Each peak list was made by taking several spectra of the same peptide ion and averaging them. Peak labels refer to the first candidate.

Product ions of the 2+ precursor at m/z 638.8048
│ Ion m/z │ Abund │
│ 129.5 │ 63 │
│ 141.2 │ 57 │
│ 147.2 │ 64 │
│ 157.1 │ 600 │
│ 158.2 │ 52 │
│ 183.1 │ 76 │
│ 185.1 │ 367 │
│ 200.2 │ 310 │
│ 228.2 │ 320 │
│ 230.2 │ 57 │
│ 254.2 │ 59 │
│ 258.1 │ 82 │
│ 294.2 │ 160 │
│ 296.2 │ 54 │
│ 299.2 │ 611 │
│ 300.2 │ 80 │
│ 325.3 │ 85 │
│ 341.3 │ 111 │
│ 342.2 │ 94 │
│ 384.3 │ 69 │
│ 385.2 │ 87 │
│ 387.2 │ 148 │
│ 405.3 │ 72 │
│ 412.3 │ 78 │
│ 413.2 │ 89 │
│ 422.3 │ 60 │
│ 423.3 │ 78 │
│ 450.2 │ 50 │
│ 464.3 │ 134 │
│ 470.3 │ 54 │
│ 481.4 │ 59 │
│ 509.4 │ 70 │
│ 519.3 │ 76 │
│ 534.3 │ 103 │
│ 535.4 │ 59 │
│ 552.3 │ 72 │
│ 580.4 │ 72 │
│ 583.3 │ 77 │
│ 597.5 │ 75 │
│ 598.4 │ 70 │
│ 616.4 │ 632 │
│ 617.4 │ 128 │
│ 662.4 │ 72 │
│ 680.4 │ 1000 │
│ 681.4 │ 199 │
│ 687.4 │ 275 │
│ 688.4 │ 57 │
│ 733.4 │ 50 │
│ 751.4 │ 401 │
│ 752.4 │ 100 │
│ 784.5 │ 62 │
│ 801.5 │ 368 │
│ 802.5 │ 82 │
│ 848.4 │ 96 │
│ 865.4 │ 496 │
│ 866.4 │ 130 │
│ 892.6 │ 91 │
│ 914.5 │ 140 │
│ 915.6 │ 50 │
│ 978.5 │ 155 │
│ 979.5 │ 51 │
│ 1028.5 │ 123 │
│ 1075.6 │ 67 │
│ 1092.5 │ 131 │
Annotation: {"y1": 147.2, "y2": 294.2, "y3": 423.3, "y4": 583.3, "y5": 680.4, "y6": 751.4, "y7": 865.4, "y8": 978.5, "y9": 1092.5, "b2": 185.1, "b3": 299.2, "b4": 412.3, "b6": 597.5, "y3-H2O": 405.3, "y5-H2O": 662.4, "y6-H2O": 733.4, "y7-NH3": 848.4, "y9-NH3": 1075.6, "b5-NH3": 509.4, "b6-NH3": 580.4, "a2": 157.1, "a4": 384.3, "y5 13C": 681.4, "y6 13C": 752.4, "y7 13C": 866.4, "y8 13C": 979.5}
Putative peptide: ALNLNAPC(+57.02)EM(+15.99)K
ID confidence: 99%
PTMs: carbamidomethylation on C8 and oxidation on M10
Chemical formula: C52H89N15O18S2
Monoisotopic mass: 1275.5951 Da

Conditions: The sample is from Zea mays. How were the ions fragmented? By HCD. Fragments were measured at unit resolution, so match them within 0.5 m/z.